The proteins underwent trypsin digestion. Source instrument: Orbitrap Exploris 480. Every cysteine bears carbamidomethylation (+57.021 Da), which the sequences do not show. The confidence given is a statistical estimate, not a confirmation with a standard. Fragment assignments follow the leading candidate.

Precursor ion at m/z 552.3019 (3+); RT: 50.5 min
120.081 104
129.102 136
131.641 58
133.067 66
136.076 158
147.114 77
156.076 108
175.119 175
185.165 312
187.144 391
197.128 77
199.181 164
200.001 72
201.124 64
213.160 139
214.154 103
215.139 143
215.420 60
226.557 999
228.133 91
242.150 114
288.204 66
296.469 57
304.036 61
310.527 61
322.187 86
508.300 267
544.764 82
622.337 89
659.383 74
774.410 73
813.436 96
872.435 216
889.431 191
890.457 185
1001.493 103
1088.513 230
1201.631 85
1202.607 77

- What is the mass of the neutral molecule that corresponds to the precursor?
  The calculation (m/z − 1.00728) × 3 returns 1653.884 Da.

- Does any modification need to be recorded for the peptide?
  No modification to report.

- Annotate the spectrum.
  175.119: y1, 508.300: y4, 622.337: y5, 872.435: y7, 1001.493: y8, 1088.513: y9, 544.764: y9 2+, 213.160: b2, 185.165: a2, 136.076: Y immonium

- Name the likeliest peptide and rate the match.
  IVQLLSESYNPHVR (prob. 0.99)

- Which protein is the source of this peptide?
  26S proteasome regulatory subunit RPN2 (DAEQUDRAFT_681931, A0A165UM69, Daedalea quercina), residues 615 to 628; it is shared, with other genes numbering 1.

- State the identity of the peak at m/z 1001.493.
  For m/z 1001.493, the assignment is y8: the last 8 residues (ESYNPHVR), charge 1+.